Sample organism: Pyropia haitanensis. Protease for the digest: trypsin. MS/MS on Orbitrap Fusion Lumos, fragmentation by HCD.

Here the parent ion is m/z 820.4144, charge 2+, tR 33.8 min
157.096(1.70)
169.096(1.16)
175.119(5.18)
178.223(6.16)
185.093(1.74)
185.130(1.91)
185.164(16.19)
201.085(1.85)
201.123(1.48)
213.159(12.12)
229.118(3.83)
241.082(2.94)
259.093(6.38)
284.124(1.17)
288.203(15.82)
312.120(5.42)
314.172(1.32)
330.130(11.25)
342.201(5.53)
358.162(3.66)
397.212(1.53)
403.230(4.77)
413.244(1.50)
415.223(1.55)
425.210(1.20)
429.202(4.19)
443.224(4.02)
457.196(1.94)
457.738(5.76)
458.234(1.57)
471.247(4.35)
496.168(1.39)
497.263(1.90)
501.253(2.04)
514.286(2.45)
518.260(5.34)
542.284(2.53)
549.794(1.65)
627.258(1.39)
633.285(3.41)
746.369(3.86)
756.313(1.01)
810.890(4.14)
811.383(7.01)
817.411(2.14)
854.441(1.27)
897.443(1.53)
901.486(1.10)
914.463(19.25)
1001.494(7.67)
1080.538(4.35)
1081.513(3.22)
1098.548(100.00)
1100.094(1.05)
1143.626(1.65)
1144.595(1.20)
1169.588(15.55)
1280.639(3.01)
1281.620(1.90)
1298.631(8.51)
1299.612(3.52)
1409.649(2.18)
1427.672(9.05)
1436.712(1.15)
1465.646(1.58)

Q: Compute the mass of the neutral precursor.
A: Subtract 1.00728 from the m/z and multiply the result by 2: 1638.814 Da.

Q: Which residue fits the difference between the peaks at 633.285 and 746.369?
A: With a residue mass of 113.084, leucine or isoleucine (L/I) matches the gap of 113.084.

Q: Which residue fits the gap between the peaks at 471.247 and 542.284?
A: The spacing comes out at 71.037. That corresponds to alanine (A), residue mass 71.037.

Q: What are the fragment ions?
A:
ion	m/z
int PS-CO	157.096
int AP	169.096
y1	175.119
int PS	185.093
int AL	185.130
a2	185.164
int VE-CO	201.123
b2	213.159
int VE	229.118
int EE-H2O	241.082
int EE	259.093
y2	288.203
int EEA-H2O	312.120
int EEA	330.130
b3	342.201
int VEE	358.162
int PALD	397.212
y3	403.230
int VEEA	429.202
y8++	457.738
b4	471.247
y9++	501.253
a5	514.286
y4	518.260
b5	542.284
y5	633.285
y6	746.369
y7	817.411
y8-NH3	897.443
y8	914.463
y9	1001.494
y10-H2O	1080.538
y10-NH3	1081.513
y10	1098.548
y11	1169.588
y12-NH3	1281.620
y12	1298.631
y13-H2O	1409.649
y13	1427.672

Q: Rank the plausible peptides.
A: LVEEAPSPALDN[+0.9840]DLR - 99%

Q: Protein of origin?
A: Uncharacterized protein (I4F81_004904, A0ACC3BWR3, Pyropia yezoensis), residues 349 to 363.